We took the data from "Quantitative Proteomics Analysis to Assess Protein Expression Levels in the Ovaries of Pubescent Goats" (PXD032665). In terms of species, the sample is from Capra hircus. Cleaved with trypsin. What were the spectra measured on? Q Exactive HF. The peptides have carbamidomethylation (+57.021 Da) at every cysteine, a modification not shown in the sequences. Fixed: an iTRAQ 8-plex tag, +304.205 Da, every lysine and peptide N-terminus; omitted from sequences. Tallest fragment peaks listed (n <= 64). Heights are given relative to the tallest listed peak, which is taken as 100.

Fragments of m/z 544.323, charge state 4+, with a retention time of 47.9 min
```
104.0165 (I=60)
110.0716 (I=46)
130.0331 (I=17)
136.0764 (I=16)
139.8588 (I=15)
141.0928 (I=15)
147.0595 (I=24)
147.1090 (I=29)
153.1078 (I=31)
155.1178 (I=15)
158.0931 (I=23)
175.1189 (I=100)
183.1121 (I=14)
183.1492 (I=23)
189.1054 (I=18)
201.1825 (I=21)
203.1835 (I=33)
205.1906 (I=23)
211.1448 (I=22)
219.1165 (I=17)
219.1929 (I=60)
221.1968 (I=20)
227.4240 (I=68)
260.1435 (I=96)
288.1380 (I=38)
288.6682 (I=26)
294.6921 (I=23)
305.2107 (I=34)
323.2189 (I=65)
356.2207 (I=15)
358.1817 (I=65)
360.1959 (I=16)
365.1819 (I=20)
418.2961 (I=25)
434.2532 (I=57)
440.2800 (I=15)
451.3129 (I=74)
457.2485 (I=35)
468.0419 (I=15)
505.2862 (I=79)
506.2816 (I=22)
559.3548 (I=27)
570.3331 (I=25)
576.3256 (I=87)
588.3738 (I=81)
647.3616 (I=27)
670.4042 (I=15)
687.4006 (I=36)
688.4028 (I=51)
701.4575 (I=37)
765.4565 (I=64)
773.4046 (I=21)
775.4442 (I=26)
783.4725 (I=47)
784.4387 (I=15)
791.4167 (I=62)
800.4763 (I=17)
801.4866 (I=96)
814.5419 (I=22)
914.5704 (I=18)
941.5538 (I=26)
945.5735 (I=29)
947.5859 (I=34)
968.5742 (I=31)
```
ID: EAAASGLPLM[+15.9949]VIIHK 99%
Calculated mass: 2173.2754 Da | Explained intensity: 31% | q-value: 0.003 | Taxon: Capra hircus | Neutral mass: 2173.263 Da | Order not fixed by the main ion series: S5-G6, L7-M10
Ion assignments:
| m/z | ion |
|---|---|
| 451.3129 | y1 +K |
| 588.3738 | y2 +H |
| 294.6921 | y2++ |
| 701.4575 | y3 +I |
| 814.5419 | y4 +I |
| 305.2107 | y5+++ +V |
| 434.2532 | b1 +E |
| 505.2862 | b2 +A |
| 576.3256 | b3 +A |
| 647.3616 | b4 +A |
| 791.4167 | b6 +SG |
| 773.4046 | b6-H2O |
| 360.1959 | int. LM[+15.9949]V |
| 457.2485 | int. PLM[+15.9949]V |
| 570.3331 | int. PLM[+15.9949]VI |
| 110.0716 | H immonium |